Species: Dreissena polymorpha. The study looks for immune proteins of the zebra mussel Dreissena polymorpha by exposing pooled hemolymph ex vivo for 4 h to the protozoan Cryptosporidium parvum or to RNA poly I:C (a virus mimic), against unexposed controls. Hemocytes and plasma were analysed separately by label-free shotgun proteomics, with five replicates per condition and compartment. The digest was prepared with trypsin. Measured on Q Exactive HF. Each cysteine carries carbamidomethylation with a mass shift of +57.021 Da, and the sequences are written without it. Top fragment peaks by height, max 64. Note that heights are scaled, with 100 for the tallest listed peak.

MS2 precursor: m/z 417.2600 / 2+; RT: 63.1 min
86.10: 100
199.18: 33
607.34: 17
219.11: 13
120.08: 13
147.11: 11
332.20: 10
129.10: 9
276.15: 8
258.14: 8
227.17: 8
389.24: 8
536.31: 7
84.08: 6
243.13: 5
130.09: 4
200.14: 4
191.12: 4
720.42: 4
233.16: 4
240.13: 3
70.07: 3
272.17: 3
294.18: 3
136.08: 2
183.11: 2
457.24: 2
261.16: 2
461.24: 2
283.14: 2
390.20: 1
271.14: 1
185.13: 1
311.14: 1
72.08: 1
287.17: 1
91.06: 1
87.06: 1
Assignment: LLAFLEK, 99%
Mods: none | Formula: C41H68N8O10 | Monoisotopic mass: 832.5058 Da | Error: -0.5 ppm | Bond coverage: 6 of 6 | Protein match: Tropomodulin (DPMN_023044, A0A9D4LKB8) | Position in protein: 74-80 | Stretches of unproven order: none
Identified fragments: 147.11 -> y1; 276.15 -> y2; 389.24 -> y3; 536.31 -> y4; 607.34 -> y5; 720.42 -> y6; 227.17 -> b2; 129.10 -> y1-H2O; 130.09 -> y1-NH3; 258.14 -> y2-H2O; 199.18 -> a2; 185.13 -> LA internal; 191.12 -> AF-CO internal; 219.11 -> AF internal; 233.16 -> FL-CO internal; 243.13 -> LE internal; 261.16 -> FL internal; 332.20 -> LAF internal; 461.24 -> AFLE internal; 84.08 -> imm(K-NH3); 86.10 -> imm(L/I); 120.08 -> imm(F)